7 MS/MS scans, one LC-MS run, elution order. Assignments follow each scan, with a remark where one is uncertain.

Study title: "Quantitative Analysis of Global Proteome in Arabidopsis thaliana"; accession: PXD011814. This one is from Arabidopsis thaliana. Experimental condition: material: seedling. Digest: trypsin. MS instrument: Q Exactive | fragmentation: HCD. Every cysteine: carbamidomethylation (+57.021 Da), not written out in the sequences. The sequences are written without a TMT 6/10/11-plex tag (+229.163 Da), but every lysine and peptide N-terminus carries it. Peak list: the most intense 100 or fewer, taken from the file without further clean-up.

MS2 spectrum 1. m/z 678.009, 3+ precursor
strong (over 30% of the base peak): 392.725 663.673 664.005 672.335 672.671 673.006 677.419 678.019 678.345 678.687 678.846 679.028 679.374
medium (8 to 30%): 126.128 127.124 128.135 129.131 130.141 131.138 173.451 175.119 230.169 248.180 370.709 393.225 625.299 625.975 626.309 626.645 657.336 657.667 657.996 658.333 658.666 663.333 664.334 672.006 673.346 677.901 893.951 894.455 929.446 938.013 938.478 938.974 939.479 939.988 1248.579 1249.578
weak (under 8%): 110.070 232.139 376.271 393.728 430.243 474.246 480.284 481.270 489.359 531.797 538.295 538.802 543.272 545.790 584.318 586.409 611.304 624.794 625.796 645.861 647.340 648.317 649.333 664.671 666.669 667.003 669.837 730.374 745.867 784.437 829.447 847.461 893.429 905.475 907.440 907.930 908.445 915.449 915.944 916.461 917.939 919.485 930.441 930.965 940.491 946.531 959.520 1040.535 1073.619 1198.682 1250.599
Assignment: no reliable match

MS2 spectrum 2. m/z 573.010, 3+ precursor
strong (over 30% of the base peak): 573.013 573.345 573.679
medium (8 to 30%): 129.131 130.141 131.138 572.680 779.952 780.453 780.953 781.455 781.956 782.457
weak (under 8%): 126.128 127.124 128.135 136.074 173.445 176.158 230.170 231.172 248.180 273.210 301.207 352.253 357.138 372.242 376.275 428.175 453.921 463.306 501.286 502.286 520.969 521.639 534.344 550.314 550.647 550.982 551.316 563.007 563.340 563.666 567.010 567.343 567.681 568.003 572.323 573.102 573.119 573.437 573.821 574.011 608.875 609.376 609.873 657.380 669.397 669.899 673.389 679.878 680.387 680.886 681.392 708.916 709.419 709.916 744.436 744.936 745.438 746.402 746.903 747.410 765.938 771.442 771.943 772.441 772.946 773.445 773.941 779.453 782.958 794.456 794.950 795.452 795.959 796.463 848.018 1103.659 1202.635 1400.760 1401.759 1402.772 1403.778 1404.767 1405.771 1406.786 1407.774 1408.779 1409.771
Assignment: unassigned

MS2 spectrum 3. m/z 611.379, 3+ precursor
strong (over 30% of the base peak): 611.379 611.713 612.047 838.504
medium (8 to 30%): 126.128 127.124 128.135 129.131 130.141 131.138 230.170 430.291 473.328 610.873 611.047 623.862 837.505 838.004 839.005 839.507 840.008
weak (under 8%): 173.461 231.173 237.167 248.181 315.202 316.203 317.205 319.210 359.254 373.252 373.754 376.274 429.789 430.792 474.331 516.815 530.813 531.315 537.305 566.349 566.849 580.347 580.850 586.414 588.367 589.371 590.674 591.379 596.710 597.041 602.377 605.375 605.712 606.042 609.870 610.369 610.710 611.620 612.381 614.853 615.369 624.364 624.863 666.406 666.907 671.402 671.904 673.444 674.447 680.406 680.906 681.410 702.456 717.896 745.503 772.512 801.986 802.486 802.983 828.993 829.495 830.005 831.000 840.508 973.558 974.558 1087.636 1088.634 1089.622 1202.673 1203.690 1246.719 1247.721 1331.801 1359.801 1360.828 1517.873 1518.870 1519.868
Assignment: GTKPW[Dioxidation]VSLPK 90%
Theoretical neutral mass: 1831.1176 Da
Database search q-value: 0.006
Peak assignments: 126.128 reporter | 127.124 reporter | 128.135 reporter | 129.131 reporter | 130.141 reporter | 131.138 reporter | 230.170 cleaved tag | 231.173 cleaved tag M+1 | 237.167 y2^2 | 373.252 b3^2 | 373.754 b3^2 M+1 | 376.274 y1 | 473.328 y2 | 474.331 y2 M+1 | 530.813 b5^2 | 531.315 b5^2 M+1 | 580.347 b6^2 | 580.850 b6^2 M+1 | 586.414 y3 | 605.375 precursor-H2O^3 | 605.712 precursor-H2O^3 M+1 | 606.042 precursor-H2O^3 M+2 | 611.379 precursor^3 | 611.713 precursor^3 M+1 | 612.047 precursor^3 M+2 | 612.381 precursor^3 M+3 | 614.853 b7-H2O^2 | 623.862 b7^2 | 624.364 b7^2 M+1 | 624.863 b7^2 M+2 | 671.402 b8-H2O^2 | 671.904 b8-H2O^2 M+1 | 673.444 y4 | 674.447 y4 M+1 | 680.406 b8^2 | 680.906 b8^2 M+1 | 681.410 b8^2 M+2 | 745.503 b3 | 772.512 y5 | 973.558 y6-NH3 | 974.558 y6-NH3 M+1 | 1087.636 y7 | 1088.634 y7 M+1 | 1246.719 b7 | 1247.721 b7 M+1 | 1331.801 a8 | 1359.801 b8

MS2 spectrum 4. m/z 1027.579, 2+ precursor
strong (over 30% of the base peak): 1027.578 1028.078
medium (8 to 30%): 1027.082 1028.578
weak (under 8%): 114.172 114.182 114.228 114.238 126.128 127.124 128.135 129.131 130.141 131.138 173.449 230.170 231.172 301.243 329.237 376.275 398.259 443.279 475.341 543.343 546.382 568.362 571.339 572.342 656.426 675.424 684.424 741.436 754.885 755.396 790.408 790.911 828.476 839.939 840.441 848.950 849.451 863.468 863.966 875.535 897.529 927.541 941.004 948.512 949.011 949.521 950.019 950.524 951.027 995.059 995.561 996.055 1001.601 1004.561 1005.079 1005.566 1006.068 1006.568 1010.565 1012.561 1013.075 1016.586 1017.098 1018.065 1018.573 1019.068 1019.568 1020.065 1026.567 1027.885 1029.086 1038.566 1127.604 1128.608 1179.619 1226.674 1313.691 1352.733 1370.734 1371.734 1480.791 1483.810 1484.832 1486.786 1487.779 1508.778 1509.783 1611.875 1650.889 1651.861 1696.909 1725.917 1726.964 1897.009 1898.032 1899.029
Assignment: VNQIGSVTESIEAVK plus a sodium ion in place of a proton (+21.982 Da), site not determined 90%
Peak assignments: 126.128 reporter | 127.124 reporter | 128.135 reporter | 129.131 reporter | 130.141 reporter | 131.138 reporter | 230.170 cleaved tag | 231.172 cleaved tag M+1 | 301.243 a1 | 329.237 b1 | 376.275 y1 | 443.279 b2 | 475.341 y2 | 543.343 a3 | 546.382 y3 | 571.339 b3 | 572.342 b3 M+1 | 656.426 a4 | 675.424 y4 | 684.424 b4 | 741.436 b5 | 828.476 b6 | 863.468 y14^2 | 863.966 y14^2 M+1 | 875.535 y6 | 927.541 b7 | 1010.565 b8-H2O | 1018.573 precursor-H2O^2 | 1019.068 precursor-NH3^2 | 1019.568 precursor-NH3^2 M+1 | 1020.065 precursor-NH3^2 M+2 | 1027.578 precursor^2 | 1028.078 precursor^2 M+1 | 1028.578 precursor^2 M+2 | 1029.086 precursor^2 M+3 | 1127.604 y8 | 1128.608 y8 M+1 | 1179.619 b9 | 1226.674 y9 | 1313.691 y10 | 1352.733 y11-H2O | 1370.734 y11 | 1371.734 y11 M+1 | 1483.810 y12 | 1508.778 b12 | 1509.783 b12 M+1 | 1611.875 y13 | 1725.917 y14

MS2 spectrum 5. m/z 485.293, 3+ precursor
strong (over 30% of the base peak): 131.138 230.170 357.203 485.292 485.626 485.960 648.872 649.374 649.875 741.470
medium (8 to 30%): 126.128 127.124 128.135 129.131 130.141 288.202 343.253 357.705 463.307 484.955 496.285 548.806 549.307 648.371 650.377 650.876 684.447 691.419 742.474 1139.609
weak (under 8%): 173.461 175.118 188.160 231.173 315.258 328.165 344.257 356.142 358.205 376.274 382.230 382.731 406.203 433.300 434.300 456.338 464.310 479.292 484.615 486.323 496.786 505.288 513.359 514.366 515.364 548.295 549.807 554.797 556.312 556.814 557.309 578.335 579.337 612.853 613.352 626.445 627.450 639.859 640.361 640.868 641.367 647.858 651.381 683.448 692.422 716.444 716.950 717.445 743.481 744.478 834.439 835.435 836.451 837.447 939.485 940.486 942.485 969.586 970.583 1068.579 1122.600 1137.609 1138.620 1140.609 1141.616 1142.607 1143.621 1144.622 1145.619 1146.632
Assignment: IIGIDIDSK + a sodium ion in place of a proton (+21.982 Da) (site open) 90%
Peak assignments: 126.128 reporter | 127.124 reporter | 128.135 reporter | 129.131 reporter | 130.141 reporter | 131.138 reporter | 230.170 cleaved tag | 231.173 cleaved tag M+1 | 315.258 a1 | 343.253 b1 | 344.257 b1 M+1 | 376.274 y1 | 406.203 y5-NH3^2 | 456.338 b2 | 463.307 y2 | 464.310 y2 M+1 | 479.292 precursor-H2O^3 | 485.292 precursor^3 | 485.626 precursor^3 M+1 | 485.960 precursor^3 M+2 | 513.359 b3 | 514.366 b3 M+1 | 556.312 y8^2 | 556.814 y8^2 M+1 | 578.335 y3 | 579.337 y3 M+1 | 626.445 b4 | 627.450 b4 M+1 | 691.419 y4 | 692.422 y4 M+1

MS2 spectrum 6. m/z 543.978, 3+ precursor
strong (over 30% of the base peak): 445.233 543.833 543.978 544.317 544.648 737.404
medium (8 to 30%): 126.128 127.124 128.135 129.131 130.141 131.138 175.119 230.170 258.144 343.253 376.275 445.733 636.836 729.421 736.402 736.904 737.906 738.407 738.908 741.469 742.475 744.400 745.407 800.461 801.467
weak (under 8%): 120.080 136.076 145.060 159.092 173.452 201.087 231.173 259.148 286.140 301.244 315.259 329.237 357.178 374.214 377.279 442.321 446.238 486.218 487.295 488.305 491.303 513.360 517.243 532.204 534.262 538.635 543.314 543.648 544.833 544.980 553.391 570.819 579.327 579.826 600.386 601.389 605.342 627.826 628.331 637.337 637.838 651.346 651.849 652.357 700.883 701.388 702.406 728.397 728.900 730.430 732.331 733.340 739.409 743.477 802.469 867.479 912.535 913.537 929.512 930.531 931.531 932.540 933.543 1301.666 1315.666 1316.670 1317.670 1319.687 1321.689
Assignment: VLALDVYNDK + a sodium ion in place of a proton (+21.982 Da) (site open) 40%
Peak assignments: 126.128 reporter | 127.124 reporter | 128.135 reporter | 129.131 reporter | 130.141 reporter | 131.138 reporter | 136.076 imm Y | 230.170 cleaved tag | 231.173 cleaved tag M+1 | 301.244 a1 | 329.237 b1 | 376.275 y1 | 377.279 y1 M+1 | 442.321 b2 | 491.303 y2 | 513.360 b3 | 543.978 precursor^3 | 544.317 precursor^3 M+1 | 544.648 precursor^3 M+2 | 544.980 precursor^3 M+3 | 605.342 y3 | 651.346 y9^2 | 651.849 y9^2 M+1 | 652.357 y9^2 M+2 | 867.479 y5 | 1301.666 y9

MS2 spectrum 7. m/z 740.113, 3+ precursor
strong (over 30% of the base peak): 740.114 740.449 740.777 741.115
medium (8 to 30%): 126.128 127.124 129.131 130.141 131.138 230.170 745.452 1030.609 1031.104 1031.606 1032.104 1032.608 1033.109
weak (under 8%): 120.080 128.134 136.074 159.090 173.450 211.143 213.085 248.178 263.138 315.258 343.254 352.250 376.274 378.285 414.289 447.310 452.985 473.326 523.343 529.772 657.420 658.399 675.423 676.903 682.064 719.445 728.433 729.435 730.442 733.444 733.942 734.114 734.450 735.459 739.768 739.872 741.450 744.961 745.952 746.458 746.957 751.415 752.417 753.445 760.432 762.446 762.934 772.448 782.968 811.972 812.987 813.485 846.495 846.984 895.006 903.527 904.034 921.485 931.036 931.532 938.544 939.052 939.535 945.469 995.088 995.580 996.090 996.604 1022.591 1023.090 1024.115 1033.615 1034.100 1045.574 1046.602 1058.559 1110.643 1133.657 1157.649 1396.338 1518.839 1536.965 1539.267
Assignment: LALSDKPFLVMFK + a sodium ion in place of a proton (+21.982 Da) (site open) 90%
Peak assignments: 120.080 imm F | 126.128 reporter | 127.124 reporter | 128.134 reporter | 129.131 reporter | 130.141 reporter | 131.138 reporter | 230.170 cleaved tag | 315.258 a1 | 343.254 b1 | 376.274 y1 | 414.289 b2 | 523.343 y2 | 676.903 b8^2 | 733.444 b9^2 | 733.942 b9^2 M+1 | 734.114 precursor-H2O^3 | 734.450 y8^2 | 740.114 precursor^3 | 740.449 precursor^3 M+1 | 740.777 precursor^3 M+2 | 741.115 precursor^3 M+3 | 751.415 b5 | 752.417 b5 M+1 | 753.445 y4 | 782.968 b10^2 | 846.495 y10^2 | 938.544 y12^2 | 939.052 y12^2 M+1 | 1110.643 y7